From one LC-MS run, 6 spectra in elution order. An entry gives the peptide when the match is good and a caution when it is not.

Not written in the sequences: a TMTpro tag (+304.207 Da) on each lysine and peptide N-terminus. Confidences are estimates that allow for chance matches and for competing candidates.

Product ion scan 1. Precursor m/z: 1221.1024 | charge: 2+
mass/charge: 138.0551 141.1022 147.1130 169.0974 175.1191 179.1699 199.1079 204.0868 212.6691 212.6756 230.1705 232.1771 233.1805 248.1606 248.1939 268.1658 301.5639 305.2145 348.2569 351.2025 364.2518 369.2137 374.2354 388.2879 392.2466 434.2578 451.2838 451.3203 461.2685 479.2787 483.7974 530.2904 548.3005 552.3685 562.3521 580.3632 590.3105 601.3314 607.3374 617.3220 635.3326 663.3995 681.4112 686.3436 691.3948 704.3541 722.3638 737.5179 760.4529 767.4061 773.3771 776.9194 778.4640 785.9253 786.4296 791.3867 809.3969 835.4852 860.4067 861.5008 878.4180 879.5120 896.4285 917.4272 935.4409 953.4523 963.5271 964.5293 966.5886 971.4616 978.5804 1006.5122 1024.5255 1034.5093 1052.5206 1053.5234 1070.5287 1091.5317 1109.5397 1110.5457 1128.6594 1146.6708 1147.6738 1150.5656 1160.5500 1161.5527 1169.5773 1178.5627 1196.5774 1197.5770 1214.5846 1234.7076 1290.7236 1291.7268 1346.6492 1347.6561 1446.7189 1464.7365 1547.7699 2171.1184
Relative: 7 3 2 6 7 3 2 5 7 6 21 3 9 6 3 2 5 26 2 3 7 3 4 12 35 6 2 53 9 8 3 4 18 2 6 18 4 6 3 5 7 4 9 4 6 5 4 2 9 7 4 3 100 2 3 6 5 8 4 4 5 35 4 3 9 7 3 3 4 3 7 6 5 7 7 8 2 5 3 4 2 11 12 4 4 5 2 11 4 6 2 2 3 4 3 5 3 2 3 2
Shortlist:
1. SSS[+79.9663]SSSSGVGSPAVTPTEK via the M+1 peak: 0.30
2. SSSSSSSGVGS[+79.9663]PAVTPTEK via the M+1 peak: 0.20
3. SSSS[+79.9663]SSSGVGSPAVTPTEK via the M+1 peak: 0.15
4. SSSSS[+79.9663]SSGVGSPAVTPTEK via the M+1 peak: 0.10
5. another sequence or form: 0.25
Peak identities (first sequence):
- 451.3203: y1
- 580.3632: y2
- 681.4112: y3
- 778.4640: y4
- 879.5120: y5
- 978.5804: y6
- 1146.6708: y8
- 1290.7236: y10
- 392.2466: b1
- 479.2787: b2
- 562.3521: y2-H2O
- 663.3995: y3-H2O
- 760.4529: y4-H2O
- 861.5008: y5-H2O
- 1128.6594: y8-H2O
- 461.2685: b2-H2O
- 548.3005: b3-H3PO4
- 635.3326: b4-H3PO4
- 722.3638: b5-H3PO4
- 809.3969: b6-H3PO4
- 896.4285: b7-H3PO4
- 953.4523: b8-H3PO4
- 1052.5206: b9-H3PO4
- 1109.5397: b10-H3PO4
- 1196.5774: b11-H3PO4
- 364.2518: a1
- 451.2838: a2
- 141.1022: internal-PA-CO
- 169.0974: internal-PA
- 199.1079: internal-TP
- 268.1658: internal-PAV
- 369.2137: internal-PAVT
- 305.2145: cleaved tag
- 1053.5234: b9-H3PO4 M+1
- 1110.5457: b10-H3PO4 M+1
- 1147.6738: y8 M+1
- 1197.5770: b11-H3PO4 M+1
- 1291.7268: y10 M+1

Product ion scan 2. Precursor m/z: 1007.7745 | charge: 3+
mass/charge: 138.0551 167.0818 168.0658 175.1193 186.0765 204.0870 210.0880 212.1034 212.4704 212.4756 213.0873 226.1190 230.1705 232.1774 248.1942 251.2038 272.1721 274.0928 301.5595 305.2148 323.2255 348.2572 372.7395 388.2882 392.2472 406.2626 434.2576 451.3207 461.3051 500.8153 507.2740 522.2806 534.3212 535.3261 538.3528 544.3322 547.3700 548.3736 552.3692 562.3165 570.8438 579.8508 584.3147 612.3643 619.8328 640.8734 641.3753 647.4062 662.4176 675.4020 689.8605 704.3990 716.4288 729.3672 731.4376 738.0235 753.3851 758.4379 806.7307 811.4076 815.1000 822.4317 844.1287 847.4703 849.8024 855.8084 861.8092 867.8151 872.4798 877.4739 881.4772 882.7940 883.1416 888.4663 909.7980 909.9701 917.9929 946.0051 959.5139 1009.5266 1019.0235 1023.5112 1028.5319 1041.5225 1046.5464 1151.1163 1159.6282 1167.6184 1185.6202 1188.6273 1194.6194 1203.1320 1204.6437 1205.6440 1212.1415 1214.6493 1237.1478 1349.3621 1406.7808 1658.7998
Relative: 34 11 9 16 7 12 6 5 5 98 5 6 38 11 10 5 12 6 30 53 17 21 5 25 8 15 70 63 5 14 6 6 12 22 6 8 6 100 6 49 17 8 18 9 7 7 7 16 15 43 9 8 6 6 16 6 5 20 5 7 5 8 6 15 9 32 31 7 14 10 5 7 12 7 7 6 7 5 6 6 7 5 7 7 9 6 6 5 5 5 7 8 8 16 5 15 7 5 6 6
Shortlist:
1. EQLM[+15.9949]NSS[+79.9663]LGS[+79.9663]GTAS[+79.9663]LRS[+79.9663]NPK: 0.40
2. EQLM[+15.9949]NSS[+79.9663]LGSGT[+79.9663]AS[+79.9663]LRS[+79.9663]NPK: 0.25
3. EQLM[+15.9949]NSSLGS[+79.9663]GT[+79.9663]AS[+79.9663]LRS[+79.9663]NPK: 0.10
4. EQLM[+15.9949]NS[+79.9663]S[+79.9663]LGSGTAS[+79.9663]LRS[+79.9663]NPK: 0.10
5. another sequence or form: 0.15
Peak identities (first sequence):
- 451.3207: y1
- 548.3736: y2
- 662.4176: y3
- 434.2576: b1
- 562.3165: b2
- 675.4020: b3
- 822.4317: b4
- 1023.5112: b6
- 731.4376: y4-H3PO4
- 811.4076: y4-H2O
- 500.8153: y6-H3PO4++
- 1167.6184: y7-H3PO4
- 584.3147: y7-H3PO4++
- 619.8328: y8-H3PO4++
- 758.4379: b4-CH4SO
- 872.4798: b5-CH4SO
- 959.5139: b6-CH4SO
- 406.2626: a1
- 534.3212: a2
- 647.4062: a3
- 305.2148: cleaved tag

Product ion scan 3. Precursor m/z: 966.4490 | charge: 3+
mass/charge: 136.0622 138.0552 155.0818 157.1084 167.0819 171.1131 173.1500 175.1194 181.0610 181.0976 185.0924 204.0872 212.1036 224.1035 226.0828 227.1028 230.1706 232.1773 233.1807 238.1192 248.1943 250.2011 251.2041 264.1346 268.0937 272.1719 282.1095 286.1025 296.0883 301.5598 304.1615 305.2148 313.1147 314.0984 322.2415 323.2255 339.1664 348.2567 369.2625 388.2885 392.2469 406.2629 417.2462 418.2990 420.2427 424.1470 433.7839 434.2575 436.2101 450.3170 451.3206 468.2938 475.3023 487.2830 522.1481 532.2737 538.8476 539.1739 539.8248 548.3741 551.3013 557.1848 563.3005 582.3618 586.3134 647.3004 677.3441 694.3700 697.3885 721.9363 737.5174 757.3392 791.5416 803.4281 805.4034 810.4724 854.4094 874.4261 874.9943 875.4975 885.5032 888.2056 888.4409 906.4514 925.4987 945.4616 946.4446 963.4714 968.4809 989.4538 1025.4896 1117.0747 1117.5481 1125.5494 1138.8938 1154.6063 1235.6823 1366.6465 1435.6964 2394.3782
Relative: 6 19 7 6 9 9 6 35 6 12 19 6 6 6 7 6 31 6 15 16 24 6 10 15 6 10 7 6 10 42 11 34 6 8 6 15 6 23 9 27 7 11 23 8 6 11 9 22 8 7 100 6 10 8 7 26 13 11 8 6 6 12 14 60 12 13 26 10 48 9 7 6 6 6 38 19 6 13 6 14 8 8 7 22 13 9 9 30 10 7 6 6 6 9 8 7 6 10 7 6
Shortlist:
1. EENQTGPTTT[+79.9663]PSDTQDLDMK via the M+1 peak: 0.60
2. EENQTGPTTTPS[+79.9663]DTQDLDMK via the M+1 peak: 0.15
3. EENQTGPTT[+79.9663]TPSDTQDLDMK via the M+1 peak: 0.10
4. EENQTGPT[+79.9663]TTPSDTQDLDMK via the M+1 peak: 0.10
Peak identities (first sequence):
- 451.3206: y1
- 582.3618: y2
- 697.3885: y3
- 810.4724: y4
- 925.4987: y5
- 1154.6063: y7
- 434.2575: b1
- 563.3005: b2
- 677.3441: b3
- 805.4034: b4
- 906.4514: b5
- 963.4714: b6
- 1435.6964: y10-H2O
- 888.4409: b5-H2O
- 945.4616: b6-H2O
- 946.4446: b6-NH3
- 406.2629: a1
- 305.2148: cleaved tag

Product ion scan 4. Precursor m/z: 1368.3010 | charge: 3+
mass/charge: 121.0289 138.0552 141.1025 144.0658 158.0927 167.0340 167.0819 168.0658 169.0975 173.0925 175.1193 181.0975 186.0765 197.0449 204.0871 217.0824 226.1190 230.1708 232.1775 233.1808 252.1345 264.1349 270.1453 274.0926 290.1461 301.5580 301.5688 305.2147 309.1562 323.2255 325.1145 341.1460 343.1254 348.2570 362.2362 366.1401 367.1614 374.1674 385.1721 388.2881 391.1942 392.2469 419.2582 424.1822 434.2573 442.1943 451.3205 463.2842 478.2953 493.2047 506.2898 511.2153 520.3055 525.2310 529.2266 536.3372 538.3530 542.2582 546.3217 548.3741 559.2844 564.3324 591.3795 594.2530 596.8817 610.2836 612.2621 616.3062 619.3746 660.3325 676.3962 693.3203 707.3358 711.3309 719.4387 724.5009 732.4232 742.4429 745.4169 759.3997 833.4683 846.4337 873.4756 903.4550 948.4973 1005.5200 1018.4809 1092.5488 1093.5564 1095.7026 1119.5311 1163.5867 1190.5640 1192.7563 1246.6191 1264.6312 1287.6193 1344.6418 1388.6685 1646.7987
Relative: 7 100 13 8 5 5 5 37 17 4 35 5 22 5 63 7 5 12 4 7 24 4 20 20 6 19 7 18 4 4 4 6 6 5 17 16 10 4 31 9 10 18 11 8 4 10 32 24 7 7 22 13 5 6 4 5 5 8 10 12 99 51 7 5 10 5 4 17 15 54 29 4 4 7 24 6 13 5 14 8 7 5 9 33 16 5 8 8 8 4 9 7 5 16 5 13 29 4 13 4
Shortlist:
1. SATPATDGSATPATDGSVT[+79.9663]PATDGSITPATDGSVTPATDR via the M+1 peak: 0.40
2. SATPATDGSATPATDGSVTPATDGS[+79.9663]ITPATDGSVTPATDR via the M+1 peak: 0.15
3. SATPATDGSATPATDGS[+79.9663]VTPATDGSITPATDGSVTPATDR via the M+1 peak: 0.15
4. SATPATDGSATPATDGSVTPAT[+79.9663]DGSITPATDGSVTPATDR via the M+1 peak: 0.10
5. another sequence or form: 0.20
Peak identities (first sequence):
- 175.1193: y1
- 290.1461: y2
- 391.1942: y3
- 559.2844: y5
- 660.3325: y6
- 759.3997: y7
- 846.4337: y8
- 903.4550: y9
- 1018.4809: y10
- 1119.5311: y11
- 1190.5640: y12
- 1287.6193: y13
- 1388.6685: y14
- 392.2469: b1
- 463.2842: b2
- 564.3324: b3
- 732.4232: b5
- 833.4683: b6
- 948.4973: b7
- 1005.5200: b8
- 1092.5488: b9
- 1163.5867: b10
- 1264.6312: b11
- 158.0927: y1-NH3
- 374.1674: y3-NH3
- 542.2582: y5-NH3
- 546.3217: b3-H2O
- 1246.6191: b11-H2O
- 536.3372: a3
- 252.1345: internal-ATP-H2O
- 270.1453: internal-ATP
- 385.1721: internal-PATD
- 442.1943: internal-PATDG
- 529.2266: internal-PATDGS
- 305.2147: cleaved tag
- 1093.5564: b9 M+1

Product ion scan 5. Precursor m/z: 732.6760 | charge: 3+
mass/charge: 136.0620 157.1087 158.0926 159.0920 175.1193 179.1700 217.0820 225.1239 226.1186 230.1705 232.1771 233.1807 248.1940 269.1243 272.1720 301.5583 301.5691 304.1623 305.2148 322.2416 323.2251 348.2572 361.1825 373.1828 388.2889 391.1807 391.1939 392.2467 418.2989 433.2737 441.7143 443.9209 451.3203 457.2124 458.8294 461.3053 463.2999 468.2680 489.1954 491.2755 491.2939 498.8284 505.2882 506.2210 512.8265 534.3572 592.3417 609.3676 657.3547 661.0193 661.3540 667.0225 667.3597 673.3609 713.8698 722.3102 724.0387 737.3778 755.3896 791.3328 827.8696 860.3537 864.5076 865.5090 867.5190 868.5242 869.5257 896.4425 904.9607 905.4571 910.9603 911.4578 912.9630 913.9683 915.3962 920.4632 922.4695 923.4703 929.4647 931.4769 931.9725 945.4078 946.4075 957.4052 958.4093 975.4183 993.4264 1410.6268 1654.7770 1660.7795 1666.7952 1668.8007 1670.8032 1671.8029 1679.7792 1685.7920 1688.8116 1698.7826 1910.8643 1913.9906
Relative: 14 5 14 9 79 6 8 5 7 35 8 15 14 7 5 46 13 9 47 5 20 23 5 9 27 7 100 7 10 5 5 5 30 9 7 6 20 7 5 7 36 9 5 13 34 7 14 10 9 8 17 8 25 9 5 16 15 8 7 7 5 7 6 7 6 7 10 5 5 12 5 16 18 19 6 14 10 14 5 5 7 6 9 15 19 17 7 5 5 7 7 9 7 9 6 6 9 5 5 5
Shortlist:
1. WTKPSS[+79.9663]FS[+79.9663]DSER via the M+1 peak: 0.55
2. WTKPS[+79.9663]SFS[+79.9663]DSER via the M+1 peak: 0.20
3. WTKPS[+79.9663]S[+79.9663]FSDSER via the M+1 peak: 0.10
Peak identities (first sequence):
- 175.1193: y1
- 304.1623: y2
- 391.1939: y3
- 506.2210: y4
- 491.2939: b1
- 592.3417: b2
- 512.8265: b3++
- 157.1087: y1-H2O
- 158.0926: y1-NH3
- 373.1828: y3-H2O
- 489.1954: y4-NH3
- 722.3102: y6-H3PO4
- 463.2999: a1
- 159.0920: W immonium
- 305.2148: cleaved tag

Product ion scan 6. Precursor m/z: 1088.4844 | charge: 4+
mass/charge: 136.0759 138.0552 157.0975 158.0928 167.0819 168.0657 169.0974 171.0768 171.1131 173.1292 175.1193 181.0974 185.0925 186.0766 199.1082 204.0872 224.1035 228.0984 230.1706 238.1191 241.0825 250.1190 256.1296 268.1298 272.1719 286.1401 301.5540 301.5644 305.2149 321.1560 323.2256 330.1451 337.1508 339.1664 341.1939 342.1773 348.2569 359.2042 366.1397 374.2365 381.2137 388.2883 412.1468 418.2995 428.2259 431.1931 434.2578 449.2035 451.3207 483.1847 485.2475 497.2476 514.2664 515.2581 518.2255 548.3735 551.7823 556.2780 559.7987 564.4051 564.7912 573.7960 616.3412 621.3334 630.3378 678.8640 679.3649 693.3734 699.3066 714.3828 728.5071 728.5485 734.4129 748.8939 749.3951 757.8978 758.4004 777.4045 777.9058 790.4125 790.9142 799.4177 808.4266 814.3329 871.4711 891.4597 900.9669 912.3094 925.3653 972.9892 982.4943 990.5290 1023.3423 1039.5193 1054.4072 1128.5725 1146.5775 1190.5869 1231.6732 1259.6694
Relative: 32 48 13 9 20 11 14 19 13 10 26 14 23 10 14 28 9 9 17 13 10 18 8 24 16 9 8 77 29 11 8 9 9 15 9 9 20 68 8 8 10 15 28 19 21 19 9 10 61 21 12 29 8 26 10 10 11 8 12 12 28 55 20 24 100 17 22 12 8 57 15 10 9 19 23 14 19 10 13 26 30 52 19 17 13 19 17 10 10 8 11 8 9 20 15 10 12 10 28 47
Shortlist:
1. SRGEHSSTLPASTPSY[+79.9663]TSGTSPTSLSSLEEDSDSS[+79.9663]PSR via the M+2 peak: 0.50
2. SRGEHSSTLPASTPSYT[+79.9663]SGTSPTSLSSLEEDSDSS[+79.9663]PSR via the M+2 peak: 0.30
3. SRGEHSSTLPAST[+79.9663]PSYT[+79.9663]SGTSPTSLSSLEEDSDSSPSR via the M+2 peak: 0.05
4. another sequence or form: 0.15
Peak identities (first sequence):
- 175.1193: y1
- 359.2042: y3
- 734.4129: b4
- 871.4711: b5
- 1146.5775: b8
- 573.7960: b8++
- 1259.6694: b9
- 630.3378: b9++
- 678.8640: b10++
- 714.3828: b11++
- 757.8978: b12++
- 808.4266: b13++
- 158.0928: y1-NH3
- 341.1939: y3-H2O
- 342.1773: y3-NH3
- 428.2259: y4-H3PO4
- 515.2581: y5-H3PO4
- 912.3094: y8-H2O
- 514.2664: b7-H2O++
- 1128.5725: b8-H2O
- 564.7912: b8-H2O++
- 621.3334: b9-H2O++
- 748.8939: b12-H2O++
- 799.4177: b13-H2O++
- 891.4597: b15-H2O++
- 1231.6732: a9
- 238.1191: internal-PAS-H2O
- 256.1296: internal-PAS
- 268.1298: internal-STP-H2O
- 286.1401: internal-STP
- 136.0759: Y immonium
- 305.2149: cleaved tag
- 679.3649: b10++ M+1
- 749.3951: b12-H2O++ M+1
- 758.4004: b12++ M+1

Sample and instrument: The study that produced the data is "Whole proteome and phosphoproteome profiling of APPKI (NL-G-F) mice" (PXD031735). Species: Mus musculus. Brain proteome and phosphoproteome of APP knock-in (NL-G-F) mice were profiled with TMT labelling and compared with wild type controls to understand molecular changes in amyloid pathology. Conditions of this sample: material: brain. The proteins underwent trypsin digestion. Instrument and fragmentation method: Q Exactive HF, HCD.